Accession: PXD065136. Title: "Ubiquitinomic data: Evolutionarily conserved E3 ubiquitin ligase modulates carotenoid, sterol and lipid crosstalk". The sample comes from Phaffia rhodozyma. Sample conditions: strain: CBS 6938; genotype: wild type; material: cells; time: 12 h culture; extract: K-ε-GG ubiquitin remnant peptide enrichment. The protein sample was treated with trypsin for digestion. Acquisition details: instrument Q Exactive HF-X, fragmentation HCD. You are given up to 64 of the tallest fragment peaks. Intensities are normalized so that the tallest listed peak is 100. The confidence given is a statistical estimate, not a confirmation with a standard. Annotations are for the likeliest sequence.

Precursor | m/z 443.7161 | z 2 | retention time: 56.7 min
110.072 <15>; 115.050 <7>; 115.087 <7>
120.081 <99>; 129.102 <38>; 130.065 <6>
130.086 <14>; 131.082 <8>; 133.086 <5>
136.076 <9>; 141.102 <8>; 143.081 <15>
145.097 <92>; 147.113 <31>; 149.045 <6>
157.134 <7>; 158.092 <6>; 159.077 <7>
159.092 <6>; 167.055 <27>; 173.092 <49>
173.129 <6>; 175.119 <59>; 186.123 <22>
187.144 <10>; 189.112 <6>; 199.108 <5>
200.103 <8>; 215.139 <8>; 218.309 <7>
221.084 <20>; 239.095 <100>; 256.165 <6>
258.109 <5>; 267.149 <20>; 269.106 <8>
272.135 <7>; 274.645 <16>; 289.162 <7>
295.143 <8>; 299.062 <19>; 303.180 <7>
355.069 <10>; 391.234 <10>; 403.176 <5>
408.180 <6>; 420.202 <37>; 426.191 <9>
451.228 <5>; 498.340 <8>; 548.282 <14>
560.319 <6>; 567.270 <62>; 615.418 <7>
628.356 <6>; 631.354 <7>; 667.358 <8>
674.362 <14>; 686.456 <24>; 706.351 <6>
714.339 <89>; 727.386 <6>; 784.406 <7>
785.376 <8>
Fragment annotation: 120.081 = imm(F), 145.097 = a2, 714.339 = y5, 567.270 = y4, 175.119 = y1, 173.092 = b2, 420.202 = y3, 267.149 = int. FF-CO, 785.376 = y6, 295.143 = int. FF, 272.135 = y2-NH3, 289.162 = y2, 158.092 = y1-NH3, 403.176 = y3-NH3
Peptide call: TAFFMNR
Probability: 0.99
Modified residues: none
Theoretical neutral mass: 885.4167 Da
Bond coverage: 6 of 6
From protein: Molecular chaperone (DnaJ superfamily) (A0A0F7SV21)
Location: 416-422
Protein's organism: Phaffia rhodozyma